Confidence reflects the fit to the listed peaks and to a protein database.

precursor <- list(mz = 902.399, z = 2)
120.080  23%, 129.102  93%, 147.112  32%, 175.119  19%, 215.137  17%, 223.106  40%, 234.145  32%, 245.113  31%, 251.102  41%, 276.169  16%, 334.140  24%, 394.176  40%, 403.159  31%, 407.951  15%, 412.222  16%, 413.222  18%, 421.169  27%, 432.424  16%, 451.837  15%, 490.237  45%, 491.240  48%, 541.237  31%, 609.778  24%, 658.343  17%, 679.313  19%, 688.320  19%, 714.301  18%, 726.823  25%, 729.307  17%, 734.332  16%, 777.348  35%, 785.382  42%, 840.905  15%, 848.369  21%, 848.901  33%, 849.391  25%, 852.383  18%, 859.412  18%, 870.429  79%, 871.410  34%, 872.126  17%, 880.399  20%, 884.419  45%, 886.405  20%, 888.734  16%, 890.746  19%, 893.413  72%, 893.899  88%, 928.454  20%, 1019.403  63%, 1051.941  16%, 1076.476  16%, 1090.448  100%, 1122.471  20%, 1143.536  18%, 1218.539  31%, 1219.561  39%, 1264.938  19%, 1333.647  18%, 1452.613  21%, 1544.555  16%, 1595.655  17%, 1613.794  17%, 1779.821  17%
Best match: SYTSFKAGNC[Carbamidomethyl]FFC[Carbamidomethyl]SK
Match confidence: 99%
Other contenders: nothing close
Calculated mass: 1802.7756 Da | Intensity explained: 44% | Neutral mass: 1802.783 Da | Residues whose order the peaks leave open: S1-Y2, S4-F5, G8-C10
Interpreted peaks:
1090.448 y9
129.102 y1-H2O
893.899 parent-NH3++
1019.403 y8
785.382 b7
251.102 b2
394.176 y3
223.106 a2
777.348 y13++
147.112 y1
234.145 y2
541.237 y4
1218.539 y10
421.169 b4-H2O
726.823 y12++
334.140 b3-H2O
609.778 y10++
120.080 immonium F
1452.613 y12
688.320 y5

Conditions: The sample: run type: standard. Ions fragmented via HCD. Source: synthetic peptides.